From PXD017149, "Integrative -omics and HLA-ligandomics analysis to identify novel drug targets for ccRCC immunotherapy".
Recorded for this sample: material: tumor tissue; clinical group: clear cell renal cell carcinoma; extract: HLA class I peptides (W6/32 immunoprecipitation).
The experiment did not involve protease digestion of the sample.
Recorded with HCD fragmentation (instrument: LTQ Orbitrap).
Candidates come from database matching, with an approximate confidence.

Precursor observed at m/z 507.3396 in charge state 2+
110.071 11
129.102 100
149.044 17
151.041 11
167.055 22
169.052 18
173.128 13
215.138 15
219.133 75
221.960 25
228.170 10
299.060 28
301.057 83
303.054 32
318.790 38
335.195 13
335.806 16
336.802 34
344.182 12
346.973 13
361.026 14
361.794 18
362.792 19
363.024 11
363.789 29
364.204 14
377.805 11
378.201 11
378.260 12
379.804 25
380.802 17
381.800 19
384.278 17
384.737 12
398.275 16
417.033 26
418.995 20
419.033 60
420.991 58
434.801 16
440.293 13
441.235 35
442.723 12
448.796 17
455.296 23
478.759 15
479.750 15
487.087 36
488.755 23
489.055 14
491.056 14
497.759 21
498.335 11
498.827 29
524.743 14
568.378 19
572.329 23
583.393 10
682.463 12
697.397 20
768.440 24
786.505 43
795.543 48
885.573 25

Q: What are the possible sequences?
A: KVLNKVITV
How sure: very strong

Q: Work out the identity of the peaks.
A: 219.13: y2 +TV, 786.51: y7, 885.57: y8 +V, 228.17: b2 +KV, 455.30: b4 +LN, 583.39: b5 +K, 682.46: b6 +V, 795.54: b7 +I, 398.28: b7++, 448.80: b8++ +T, 498.34: prec-H2O++, 498.83: prec-NH3++

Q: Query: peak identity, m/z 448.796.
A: The ion observed at m/z 448.796 is b8++. It represents the first 8 residues (KVLNKVIT), charge 2+.

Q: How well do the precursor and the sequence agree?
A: Computed m/z 507.3395, giving +0.2 ppm error.

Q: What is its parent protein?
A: WASH complex subunit 4 (WASHC4, Q2M389), residues 85 to 93.